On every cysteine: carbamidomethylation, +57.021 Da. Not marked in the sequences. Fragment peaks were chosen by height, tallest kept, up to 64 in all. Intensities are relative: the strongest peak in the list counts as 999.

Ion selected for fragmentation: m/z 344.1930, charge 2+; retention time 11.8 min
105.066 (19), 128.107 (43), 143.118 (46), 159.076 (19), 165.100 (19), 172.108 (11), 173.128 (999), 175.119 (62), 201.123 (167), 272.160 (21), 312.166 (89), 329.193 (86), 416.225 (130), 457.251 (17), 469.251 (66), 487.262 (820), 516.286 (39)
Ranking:
* SIASPGR | very strong
Mods: none; Molecular formula: C28H50N10O10; Monoisotopic mass: 686.3711 Da; Intensity explained: 93%; Bond coverage: 4 of 6; Protein's organism: Marchantia polymorpha; Precursor neutral mass: 686.371 Da
Labelled peaks: a2+ 173.128 | y5+ 487.262 | b2+ 201.123 | y4+ 416.225 | y3-NH3+ 312.166 | y3+ 329.193 | y5-H2O+ 469.251 | y1+ 175.119 | b3+ 272.160 | internal AS 159.076

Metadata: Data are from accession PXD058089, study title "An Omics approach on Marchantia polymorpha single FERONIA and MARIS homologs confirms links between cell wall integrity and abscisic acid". Biological source: Marchantia polymorpha. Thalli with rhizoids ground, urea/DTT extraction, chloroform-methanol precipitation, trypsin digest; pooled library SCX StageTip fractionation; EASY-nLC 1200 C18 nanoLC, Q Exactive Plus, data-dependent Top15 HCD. The peptides result from digestion with trypsin. Data were collected with HCD fragmentation on Q Exactive Plus.